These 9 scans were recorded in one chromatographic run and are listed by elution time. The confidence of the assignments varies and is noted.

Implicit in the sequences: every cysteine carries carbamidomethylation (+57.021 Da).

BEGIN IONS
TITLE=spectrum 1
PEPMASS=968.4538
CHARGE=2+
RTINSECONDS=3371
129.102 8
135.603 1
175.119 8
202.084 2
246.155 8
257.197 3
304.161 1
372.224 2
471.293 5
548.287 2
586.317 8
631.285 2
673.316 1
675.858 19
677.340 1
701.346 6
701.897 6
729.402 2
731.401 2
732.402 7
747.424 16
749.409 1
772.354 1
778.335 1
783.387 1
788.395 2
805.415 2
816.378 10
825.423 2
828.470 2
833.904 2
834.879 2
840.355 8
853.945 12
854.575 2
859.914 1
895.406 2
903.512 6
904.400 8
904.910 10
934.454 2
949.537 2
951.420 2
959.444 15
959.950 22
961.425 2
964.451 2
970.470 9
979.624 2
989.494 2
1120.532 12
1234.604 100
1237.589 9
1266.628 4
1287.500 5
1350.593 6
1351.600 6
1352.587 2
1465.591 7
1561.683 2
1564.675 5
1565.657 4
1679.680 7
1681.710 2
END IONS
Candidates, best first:
1) KKDVDDDGEEKELMER: confident, 99%
Calculated monoisotopic mass: 1934.8891 Da | Organism: Homo sapiens | Precursor neutral mass: 1934.893 Da
Fragment annotation: 175.119 -> y(1) | 257.197 -> b(2) | 304.161 -> y(2) | 372.224 -> b(3) | 471.293 -> b(4) | 548.287 -> y(4) | 586.317 -> b(5) | 677.340 -> y(5) | 701.346 -> b(6) | 788.395 -> y(6)-NH3 | 805.415 -> y(6) | 816.378 -> b(7) | 840.355 -> y(14)++ | 895.406 -> y(15)-H2O++ | 904.400 -> y(15)++ | 904.910 -> y(15)++ M+1 | 934.454 -> y(7) | 959.444 -> precursor-H2O++ | 959.950 -> precursor-NH3++ | 1120.532 -> y(9) | 1350.593 -> y(11) | 1351.600 -> y(11) M+1 | 1465.591 -> y(12) | 1564.675 -> y(13) | 1679.680 -> y(14)

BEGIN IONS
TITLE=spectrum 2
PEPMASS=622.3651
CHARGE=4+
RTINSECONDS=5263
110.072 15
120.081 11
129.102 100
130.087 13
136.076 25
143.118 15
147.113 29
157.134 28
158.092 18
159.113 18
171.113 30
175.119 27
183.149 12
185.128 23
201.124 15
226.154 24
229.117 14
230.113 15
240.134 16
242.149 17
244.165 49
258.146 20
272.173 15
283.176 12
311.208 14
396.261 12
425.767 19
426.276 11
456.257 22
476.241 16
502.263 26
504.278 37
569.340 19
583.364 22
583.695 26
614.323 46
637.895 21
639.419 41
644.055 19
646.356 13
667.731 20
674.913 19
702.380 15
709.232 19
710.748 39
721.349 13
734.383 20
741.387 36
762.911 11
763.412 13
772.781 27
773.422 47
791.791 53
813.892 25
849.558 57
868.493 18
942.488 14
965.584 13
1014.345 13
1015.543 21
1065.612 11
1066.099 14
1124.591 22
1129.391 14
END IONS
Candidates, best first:
1) LGSVEAPKTNKSPEAKPLPGKLPK: fairly confident, 90%
Calculated monoisotopic mass: 2485.4268 Da | Organism: Homo sapiens | Precursor neutral mass: 2485.431 Da
Fragment annotation: 129.102 -> y(1)-H2O | 130.087 -> y(1)-NH3 | 143.118 -> a(2) | 147.113 -> y(1) | 171.113 -> b(2) | 226.154 -> y(2)-H2O | 240.134 -> b(3)-H2O | 244.165 -> y(2) | 258.146 -> b(3) | 283.176 -> PGK internal | 396.261 -> LPGK internal | 569.340 -> PKTNK internal | 637.895 -> y(12)++ | 639.419 -> y(6) | 644.055 -> y(18)+++ | 646.356 -> b(13)-H2O++ | 667.731 -> y(19)+++ | 772.781 -> y(22)+++ | 791.791 -> y(23)+++ | 849.558 -> y(8) | 965.584 -> y(18)++ | 1065.612 -> b(21)++

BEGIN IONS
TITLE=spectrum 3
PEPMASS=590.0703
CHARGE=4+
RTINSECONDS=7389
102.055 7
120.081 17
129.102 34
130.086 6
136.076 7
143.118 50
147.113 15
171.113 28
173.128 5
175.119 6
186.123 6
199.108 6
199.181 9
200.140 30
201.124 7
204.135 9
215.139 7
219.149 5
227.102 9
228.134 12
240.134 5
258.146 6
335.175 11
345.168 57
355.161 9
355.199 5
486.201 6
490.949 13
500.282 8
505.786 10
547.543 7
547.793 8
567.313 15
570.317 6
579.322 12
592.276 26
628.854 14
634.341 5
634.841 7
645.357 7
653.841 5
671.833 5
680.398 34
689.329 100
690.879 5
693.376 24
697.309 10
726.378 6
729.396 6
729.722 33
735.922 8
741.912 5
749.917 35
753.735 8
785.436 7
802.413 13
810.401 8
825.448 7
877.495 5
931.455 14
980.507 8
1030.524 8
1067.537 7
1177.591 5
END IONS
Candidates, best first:
1) VAPEKKQDVGKFVELPGAEMGK: fairly confident, 90%
Calculated monoisotopic mass: 2356.2461 Da | Organism: Homo sapiens | Precursor neutral mass: 2356.252 Da
Fragment annotation: 102.055 -> imm E | 120.081 -> imm F | 129.102 -> y(1)-H2O | 130.086 -> y(1)-NH3 | 143.118 -> a(2) | 147.113 -> y(1) | 171.113 -> b(2) | 186.123 -> y(2)-H2O | 199.108 -> PE-CO internal | 204.135 -> y(2) | 227.102 -> PE internal | 240.134 -> EK-H2O internal | 258.146 -> EK internal | 335.175 -> y(3) | 345.168 -> y(7)++ | 355.161 -> PGAE internal | 355.199 -> PEK internal | 486.201 -> PGAEM internal | 500.282 -> KKQD internal | 547.543 -> y(20)++++ | 547.793 -> y(20)++++ M+1 | 592.276 -> y(6) | 689.329 -> y(7) | 726.378 -> PEKKQD internal | 729.722 -> y(20)+++ | 802.413 -> y(8) | 931.455 -> y(9) | 1030.524 -> y(10) | 1177.591 -> y(11)

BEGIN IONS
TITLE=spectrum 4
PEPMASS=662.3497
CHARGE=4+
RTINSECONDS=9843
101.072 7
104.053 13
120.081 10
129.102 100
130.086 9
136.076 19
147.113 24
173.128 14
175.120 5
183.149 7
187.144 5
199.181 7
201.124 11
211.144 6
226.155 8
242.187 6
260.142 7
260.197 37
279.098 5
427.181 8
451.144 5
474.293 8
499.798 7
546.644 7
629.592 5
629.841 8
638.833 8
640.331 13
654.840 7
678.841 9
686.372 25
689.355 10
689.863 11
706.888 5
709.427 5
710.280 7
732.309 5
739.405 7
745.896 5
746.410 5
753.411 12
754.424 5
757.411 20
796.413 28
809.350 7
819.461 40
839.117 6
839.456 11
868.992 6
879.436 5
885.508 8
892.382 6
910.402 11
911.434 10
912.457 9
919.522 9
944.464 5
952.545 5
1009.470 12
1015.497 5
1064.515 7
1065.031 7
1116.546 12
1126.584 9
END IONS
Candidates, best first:
1) MKGDYDVTVPKVEGEIKAPDVDIK: confident, 99%
Calculated monoisotopic mass: 2645.3622 Da | Organism: Homo sapiens | Precursor neutral mass: 2645.370 Da
Fragment annotation: 104.053 -> imm M | 129.102 -> y(1)-H2O | 130.086 -> y(1)-NH3 | 136.076 -> imm Y | 147.113 -> y(1) | 173.128 -> VT-CO internal | 201.124 -> VT internal | 226.155 -> PK internal | 242.187 -> y(2)-H2O | 260.142 -> b(2) | 260.197 -> y(2) | 279.098 -> DY internal | 427.181 -> PDVD internal | 451.144 -> GDYD internal | 474.293 -> y(4) | 499.798 -> y(9)++ | 546.644 -> y(15)+++ | 629.592 -> y(23)++++ | 629.841 -> y(23)++++ M+1 | 640.331 -> PKVEGE internal | 686.372 -> y(6) | 706.888 -> y(13)++ | 710.280 -> b(6) | 739.405 -> y(7)-H2O | 757.411 -> y(7) | 809.350 -> b(7) | 819.461 -> y(15)++ | 839.117 -> y(23)+++ | 839.456 -> y(23)+++ M+1 | 868.992 -> y(16)++ | 885.508 -> y(8) | 892.382 -> b(8)-H2O | 910.402 -> b(8) | 919.522 -> y(17)++ | 1009.470 -> b(9)

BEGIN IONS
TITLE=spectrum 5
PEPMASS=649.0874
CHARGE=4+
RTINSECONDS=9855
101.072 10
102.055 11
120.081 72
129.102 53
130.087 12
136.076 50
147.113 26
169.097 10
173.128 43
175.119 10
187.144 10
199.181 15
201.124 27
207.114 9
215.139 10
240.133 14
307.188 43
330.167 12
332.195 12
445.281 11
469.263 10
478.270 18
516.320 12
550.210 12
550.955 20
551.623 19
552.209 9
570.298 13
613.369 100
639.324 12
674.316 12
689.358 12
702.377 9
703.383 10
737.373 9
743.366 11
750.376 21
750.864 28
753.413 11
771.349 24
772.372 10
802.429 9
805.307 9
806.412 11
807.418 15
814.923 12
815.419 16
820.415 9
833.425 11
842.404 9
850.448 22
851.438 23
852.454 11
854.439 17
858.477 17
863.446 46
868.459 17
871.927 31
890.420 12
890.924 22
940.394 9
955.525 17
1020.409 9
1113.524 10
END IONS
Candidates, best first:
1) QKYLSFTPPEKDGFPSGTPALNAK: fairly confident, 90%
Calculated monoisotopic mass: 2592.3224 Da | Organism: Homo sapiens | Precursor neutral mass: 2592.320 Da
Fragment annotation: 101.072 -> a(1) | 102.055 -> imm E | 120.081 -> imm F | 129.102 -> y(1)-H2O | 130.087 -> y(1)-NH3 | 136.076 -> imm Y | 147.113 -> y(1) | 169.097 -> PA internal | 201.124 -> y(2)-NH3 | 240.133 -> b(2)-NH3 | 307.188 -> y(6)++ | 332.195 -> y(3) | 445.281 -> y(4) | 469.263 -> y(10)-H2O++ | 478.270 -> y(10)++ | 516.320 -> y(5) | 613.369 -> y(6) | 674.316 -> PEKDGF internal | 737.373 -> b(13)-H2O++ | 750.376 -> b(6)-NH3 | 806.412 -> y(16)-NH3++ | 814.923 -> y(16)++ | 815.419 -> y(16)++ M+1 | 850.448 -> b(7)-H2O | 851.438 -> b(7)-NH3 | 854.439 -> y(17)-H2O++ | 858.477 -> y(9) | 863.446 -> y(17)++ | 868.459 -> b(7) | 955.525 -> y(10)

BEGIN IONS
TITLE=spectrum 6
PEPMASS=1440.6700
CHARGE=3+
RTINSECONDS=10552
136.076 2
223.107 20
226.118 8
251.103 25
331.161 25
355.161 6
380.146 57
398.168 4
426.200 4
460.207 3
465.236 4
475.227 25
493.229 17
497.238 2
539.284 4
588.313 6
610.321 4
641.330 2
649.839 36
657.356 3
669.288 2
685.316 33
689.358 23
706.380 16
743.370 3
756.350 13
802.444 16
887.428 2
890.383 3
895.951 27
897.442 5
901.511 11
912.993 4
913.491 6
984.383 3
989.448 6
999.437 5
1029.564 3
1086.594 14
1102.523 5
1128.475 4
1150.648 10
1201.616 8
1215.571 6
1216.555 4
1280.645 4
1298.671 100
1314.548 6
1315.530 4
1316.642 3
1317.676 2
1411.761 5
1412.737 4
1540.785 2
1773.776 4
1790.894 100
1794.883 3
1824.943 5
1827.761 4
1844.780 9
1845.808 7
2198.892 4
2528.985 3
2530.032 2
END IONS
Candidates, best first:
1) [Acetyl]-LCYVALDSEQEMAMAASSSSVEKSYELPDGQVITIGNER: fairly confident, 90%
Calculated monoisotopic mass: 4318.9920 Da | Organism: Homo sapiens | Precursor neutral mass: 4318.988 Da
Fragment annotation: 136.076 -> imm Y | 223.107 -> SY-CO internal | 251.103 -> SY internal | 380.146 -> SYE internal | 398.168 -> PDGQ internal | 475.227 -> y(4) | 493.229 -> SYEL internal | 497.238 -> PDGQV internal | 588.313 -> y(5) | 610.321 -> PDGQVI internal | 641.330 -> y(12)-NH3++ | 649.839 -> y(12)++ | 689.358 -> y(6) | 706.380 -> y(13)++ | 802.444 -> y(7) | 887.428 -> y(16)-NH3++ | 895.951 -> y(16)++ | 901.511 -> y(8) | 1029.564 -> y(9) | 1086.594 -> y(10) | 1201.616 -> y(11) | 1298.671 -> y(12) | 1411.761 -> y(13) | 1540.785 -> y(14) | 1790.894 -> y(16)

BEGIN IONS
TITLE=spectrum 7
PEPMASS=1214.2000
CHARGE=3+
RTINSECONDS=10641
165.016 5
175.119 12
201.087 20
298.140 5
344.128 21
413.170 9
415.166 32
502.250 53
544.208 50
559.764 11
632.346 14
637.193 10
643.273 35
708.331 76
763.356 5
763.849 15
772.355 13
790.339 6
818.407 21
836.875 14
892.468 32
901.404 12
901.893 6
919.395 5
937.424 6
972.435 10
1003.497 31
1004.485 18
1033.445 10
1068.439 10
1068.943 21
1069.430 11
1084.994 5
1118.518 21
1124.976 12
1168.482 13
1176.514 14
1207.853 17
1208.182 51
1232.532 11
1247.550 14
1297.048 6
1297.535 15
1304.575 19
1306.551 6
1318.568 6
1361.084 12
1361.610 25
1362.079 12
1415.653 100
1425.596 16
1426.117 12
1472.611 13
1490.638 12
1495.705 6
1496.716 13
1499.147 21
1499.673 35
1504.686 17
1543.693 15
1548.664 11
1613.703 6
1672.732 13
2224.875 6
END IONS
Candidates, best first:
1) QTM[Oxidation]AEVFEKEQSICAAEEQPAEDGQGETNKNR: fairly confident, 90%
Calculated monoisotopic mass: 3639.6053 Da | Organism: Homo sapiens | Precursor neutral mass: 3639.578 Da
Fragment annotation: 175.119 -> y(1) | 201.087 -> AE internal | 298.140 -> PAE internal | 502.250 -> y(9)++ | 559.764 -> y(10)++ | 632.346 -> y(5) | 708.331 -> y(13)++ | 763.356 -> y(14)-H2O++ | 763.849 -> y(14)-NH3++ | 772.355 -> y(14)++ | 818.407 -> y(7) | 836.875 -> y(15)++ | 901.404 -> y(16)++ | 972.435 -> y(18)++ | 1003.497 -> y(9) | 1118.518 -> y(10) | 1208.182 -> precursor-H2O+++ | 1247.550 -> y(11) | 1415.653 -> y(13) | 1543.693 -> y(14) | 1672.732 -> y(15)

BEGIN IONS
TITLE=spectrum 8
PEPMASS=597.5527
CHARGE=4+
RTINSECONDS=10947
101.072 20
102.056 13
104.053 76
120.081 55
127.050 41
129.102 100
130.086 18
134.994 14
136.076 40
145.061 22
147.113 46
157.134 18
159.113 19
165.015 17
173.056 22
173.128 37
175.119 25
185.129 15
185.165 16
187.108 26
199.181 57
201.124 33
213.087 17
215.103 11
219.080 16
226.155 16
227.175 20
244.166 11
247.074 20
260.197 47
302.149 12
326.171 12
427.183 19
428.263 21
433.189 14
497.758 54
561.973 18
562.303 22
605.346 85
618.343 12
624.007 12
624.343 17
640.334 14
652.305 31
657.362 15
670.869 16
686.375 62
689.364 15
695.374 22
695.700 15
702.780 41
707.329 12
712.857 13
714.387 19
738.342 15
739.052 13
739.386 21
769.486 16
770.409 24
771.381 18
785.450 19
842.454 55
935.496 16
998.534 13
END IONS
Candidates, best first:
1) GDMDVSVPKVEGEMKVPDVDIK: leaning, 80%
2) GDMDVSLPKVEGDMKVPDVDIK: doubtful, 5%
The fragments do not clearly separate these candidates.
Precursor neutral mass: 2386.182 Da
Fragment annotation under the best match: 102.056 -> imm E | 104.053 -> imm M | 129.102 -> y(1)-H2O | 130.086 -> y(1)-NH3 | 145.061 -> a(2) | 147.113 -> y(1) | 173.056 -> b(2) | 260.197 -> y(2) | 427.183 -> PDVD internal | 561.973 -> y(15)+++ | 562.303 -> y(15)+++ M+1 | 624.007 -> y(17)+++ | 624.343 -> y(17)+++ M+1 | 640.334 -> PKVEGE internal | 686.375 -> y(6) | 695.374 -> y(19)+++ | 739.052 -> y(20)+++ | 739.386 -> y(20)+++ M+1 | 785.450 -> y(7) | 842.454 -> y(15)++ | 935.496 -> y(17)++

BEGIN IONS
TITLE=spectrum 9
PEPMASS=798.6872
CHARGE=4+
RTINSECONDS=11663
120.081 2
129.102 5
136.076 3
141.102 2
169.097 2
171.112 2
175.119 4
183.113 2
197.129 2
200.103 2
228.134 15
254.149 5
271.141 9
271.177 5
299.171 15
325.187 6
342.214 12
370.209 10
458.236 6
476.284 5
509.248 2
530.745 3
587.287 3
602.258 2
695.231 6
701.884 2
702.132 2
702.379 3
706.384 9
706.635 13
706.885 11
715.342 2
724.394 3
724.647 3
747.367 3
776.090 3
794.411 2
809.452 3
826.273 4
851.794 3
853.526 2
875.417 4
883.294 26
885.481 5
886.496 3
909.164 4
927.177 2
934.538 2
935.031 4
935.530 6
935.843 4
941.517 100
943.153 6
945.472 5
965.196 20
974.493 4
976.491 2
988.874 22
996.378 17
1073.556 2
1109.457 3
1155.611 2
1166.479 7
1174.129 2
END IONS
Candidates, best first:
1) AGVAAPATQVAQVTLQSVQRRPELEDSTLR: fairly confident, 90%
Calculated monoisotopic mass: 3190.7058 Da | Organism: Homo sapiens | Precursor neutral mass: 3190.720 Da
Fragment annotation: 141.102 -> AP-CO internal | 169.097 -> AP internal | 171.112 -> VA internal | 175.119 -> y(1) | 200.103 -> AQ internal | 228.134 -> b(3) | 271.177 -> y(2)-NH3 | 299.171 -> b(4) | 342.214 -> a(5) | 370.209 -> b(5) | 476.284 -> y(4) | 776.090 -> y(20)+++ | 851.794 -> y(22)+++ | 885.481 -> y(23)+++ | 909.164 -> y(24)+++ | 941.517 -> y(25)+++ | 965.196 -> y(26)+++ | 988.874 -> y(27)+++

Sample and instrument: The biological material was derived from Homo sapiens. Recorded for this sample: strain: HCC1937; material: cells; extract: HLA class I bound peptides (immunoprecipitation); method: Q Exactive. The method of fragmentation was HCD.